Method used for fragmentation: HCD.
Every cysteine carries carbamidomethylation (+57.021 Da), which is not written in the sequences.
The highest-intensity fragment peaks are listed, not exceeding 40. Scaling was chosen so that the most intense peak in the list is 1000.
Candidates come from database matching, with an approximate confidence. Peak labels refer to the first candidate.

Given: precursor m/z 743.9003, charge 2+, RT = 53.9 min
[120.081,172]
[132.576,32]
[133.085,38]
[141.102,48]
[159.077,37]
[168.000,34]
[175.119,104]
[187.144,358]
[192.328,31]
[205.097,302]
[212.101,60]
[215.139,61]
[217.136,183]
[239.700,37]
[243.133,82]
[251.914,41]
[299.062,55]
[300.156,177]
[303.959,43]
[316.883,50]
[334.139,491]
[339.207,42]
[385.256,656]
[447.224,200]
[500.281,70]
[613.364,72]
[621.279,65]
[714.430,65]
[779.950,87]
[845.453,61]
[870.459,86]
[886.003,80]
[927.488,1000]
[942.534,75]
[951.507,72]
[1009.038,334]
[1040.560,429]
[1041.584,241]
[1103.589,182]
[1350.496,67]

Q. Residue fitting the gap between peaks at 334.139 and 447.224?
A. The gap is 113.085, which matches leucine or isoleucine (L/I), residue mass 113.084.

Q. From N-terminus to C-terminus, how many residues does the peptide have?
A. 13 residues.

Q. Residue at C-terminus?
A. Arginine, written R.

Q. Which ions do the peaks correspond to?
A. 120.081 is imm. F, 175.119 is y1, 205.097 is b2, 215.139 is int(EL-CO), 243.133 is int(EL), 300.156 is int(GEL), 334.139 is b3, 385.256 is y3, 447.224 is b4, 500.281 is y4, 613.364 is y5, 870.459 is y7, 927.488 is y8, 1040.560 is y9

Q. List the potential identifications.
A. FGELLGQEIDPLR (0.99)